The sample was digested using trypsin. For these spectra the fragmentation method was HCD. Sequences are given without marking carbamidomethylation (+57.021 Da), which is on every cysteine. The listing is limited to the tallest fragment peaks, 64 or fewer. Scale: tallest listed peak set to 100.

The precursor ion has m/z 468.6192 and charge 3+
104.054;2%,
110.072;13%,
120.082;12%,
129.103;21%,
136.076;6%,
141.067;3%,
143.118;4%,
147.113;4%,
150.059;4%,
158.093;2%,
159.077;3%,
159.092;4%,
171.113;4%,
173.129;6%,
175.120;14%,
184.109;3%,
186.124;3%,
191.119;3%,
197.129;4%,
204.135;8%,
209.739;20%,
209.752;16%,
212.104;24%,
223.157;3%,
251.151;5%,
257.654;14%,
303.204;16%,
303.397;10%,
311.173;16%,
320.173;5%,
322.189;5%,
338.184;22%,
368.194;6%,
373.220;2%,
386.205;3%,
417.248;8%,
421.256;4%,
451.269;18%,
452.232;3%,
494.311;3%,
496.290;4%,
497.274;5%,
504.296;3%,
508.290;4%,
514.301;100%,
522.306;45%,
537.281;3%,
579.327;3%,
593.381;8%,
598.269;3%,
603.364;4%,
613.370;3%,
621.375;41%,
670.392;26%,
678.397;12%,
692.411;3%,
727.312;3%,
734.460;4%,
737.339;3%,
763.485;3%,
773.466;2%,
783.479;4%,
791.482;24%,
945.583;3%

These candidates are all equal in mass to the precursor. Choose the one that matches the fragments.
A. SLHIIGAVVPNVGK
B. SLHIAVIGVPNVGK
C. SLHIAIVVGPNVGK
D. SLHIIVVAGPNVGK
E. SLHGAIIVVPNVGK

Choice B (SLHIAVIGVPNVGK). Per candidate, the matched b and y ions number 14 for A, 16 for B, 12 for C, 9 for D and 12 for E.

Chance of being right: 0.99
Fragment assignments: 514.301 [y5], 522.306 [b5], 621.375 [b6], 670.392 [y7], 212.104 [internal PN], 791.482 [b8], 338.184 [b3], 129.103 [y1-H2O], 451.269 [b4], 303.204 [y3], 311.173 [internal VPN], 257.654 [y5 2+], 110.072 [imm(H)], 417.248 [y4], 593.381 [a6], 204.135 [y2], 173.129 [a2], 368.194 [internal GVPN], 251.151 [internal LH], 497.274 [y5-NH3], 320.173 [b3-H2O], 322.189 [internal HIA], 734.460 [b7], 147.113 [y1], 171.113 [internal AV], 421.256 [internal HIAV], 783.479 [y8], 603.364 [b6-H2O], 143.118 [internal AV-CO], 197.129 [internal VP], 494.311 [b10 2+], 613.370 [y6], 763.485 [a8], 186.124 [y2-H2O], 504.296 [b5-H2O], 184.109 [internal PN-CO], 223.157 [internal LH-CO], 773.466 [b8-H2O]